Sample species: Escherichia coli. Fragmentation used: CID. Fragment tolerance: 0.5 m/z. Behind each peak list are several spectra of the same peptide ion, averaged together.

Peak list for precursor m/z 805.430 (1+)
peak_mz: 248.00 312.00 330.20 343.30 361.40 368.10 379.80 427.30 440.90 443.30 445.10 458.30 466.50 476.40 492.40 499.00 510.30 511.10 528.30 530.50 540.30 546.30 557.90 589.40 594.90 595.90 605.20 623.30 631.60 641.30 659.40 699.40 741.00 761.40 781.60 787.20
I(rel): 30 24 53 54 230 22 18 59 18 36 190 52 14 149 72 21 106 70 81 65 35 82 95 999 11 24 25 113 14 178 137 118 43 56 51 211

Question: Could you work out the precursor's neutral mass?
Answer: 804.423 Da = 1 × (m/z − 1.00728).

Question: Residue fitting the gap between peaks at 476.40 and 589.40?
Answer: Spacing 113.00 -> leucine or isoleucine (L/I), residue mass 113.08.

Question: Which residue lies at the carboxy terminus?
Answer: Lysine, symbol K.

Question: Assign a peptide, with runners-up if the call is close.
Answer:
  TDIDLTK	0.99

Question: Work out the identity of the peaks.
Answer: 361.40 (y(3)); 476.40 (y(4)); 589.40 (y(5)); 445.10 (b(4)); 659.40 (b(6)); 540.30 (b(5)-H2O); 641.30 (b(6)-H2O)

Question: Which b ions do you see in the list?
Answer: b4 and b6.

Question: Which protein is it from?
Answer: UPF0125 protein RatB (ratB, P52119), residues 44 to 50.

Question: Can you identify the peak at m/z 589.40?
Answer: The peak at m/z 589.40 is the ion y(5), which here means the last 5 residues (IDLTK), charge 1+.